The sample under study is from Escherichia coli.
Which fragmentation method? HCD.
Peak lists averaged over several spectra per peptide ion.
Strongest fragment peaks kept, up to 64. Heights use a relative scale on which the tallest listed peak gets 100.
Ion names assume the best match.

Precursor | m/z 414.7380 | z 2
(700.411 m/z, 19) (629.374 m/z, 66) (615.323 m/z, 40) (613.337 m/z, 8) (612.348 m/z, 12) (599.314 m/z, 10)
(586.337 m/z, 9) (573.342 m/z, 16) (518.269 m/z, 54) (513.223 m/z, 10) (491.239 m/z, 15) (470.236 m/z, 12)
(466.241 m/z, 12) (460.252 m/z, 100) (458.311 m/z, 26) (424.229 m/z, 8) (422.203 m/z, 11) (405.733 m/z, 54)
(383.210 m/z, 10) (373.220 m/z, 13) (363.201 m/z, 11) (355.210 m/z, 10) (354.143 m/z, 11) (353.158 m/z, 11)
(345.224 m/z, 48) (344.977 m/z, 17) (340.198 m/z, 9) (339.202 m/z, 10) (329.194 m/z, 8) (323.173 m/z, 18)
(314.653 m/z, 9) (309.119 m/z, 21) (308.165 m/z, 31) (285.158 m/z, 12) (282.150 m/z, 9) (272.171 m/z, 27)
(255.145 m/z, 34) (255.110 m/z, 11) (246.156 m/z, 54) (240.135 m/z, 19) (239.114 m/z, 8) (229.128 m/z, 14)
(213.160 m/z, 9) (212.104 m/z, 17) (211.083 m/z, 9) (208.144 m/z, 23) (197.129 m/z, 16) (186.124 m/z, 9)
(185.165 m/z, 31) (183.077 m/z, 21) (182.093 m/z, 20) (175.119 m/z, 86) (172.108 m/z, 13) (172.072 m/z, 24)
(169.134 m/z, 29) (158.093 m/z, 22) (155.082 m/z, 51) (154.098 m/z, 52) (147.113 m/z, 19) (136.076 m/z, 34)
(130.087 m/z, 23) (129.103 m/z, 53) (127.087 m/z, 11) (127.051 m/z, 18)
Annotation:
- y1 +R, 175.119
- y2 +A, 246.156
- y3 +V, 345.224
- y4 +I, 458.311
- y6 +GN, 629.374
- y7 +A, 700.411
- y1-NH3, 158.093
- y6-NH3, 612.348
- b2-H2O, 182.093
- b2-NH3, 183.077
- b3-H2O, 239.114
- b4-H2O, 353.158
- b4-NH3, 354.143
- b5-H2O, 466.241
- a2, 172.108
- a3, 229.128
- prec-H2O 2+, 405.733
- int GNI, 285.158
Peptide call: QAGNIVAR
Estimated probability: 99%
Other candidates: none
Modifications: none
Matched intensity: 34%
Protein match: Putative protein YbeM (ybeM, P0DP64)
Order not shown by the fragments: G3-N4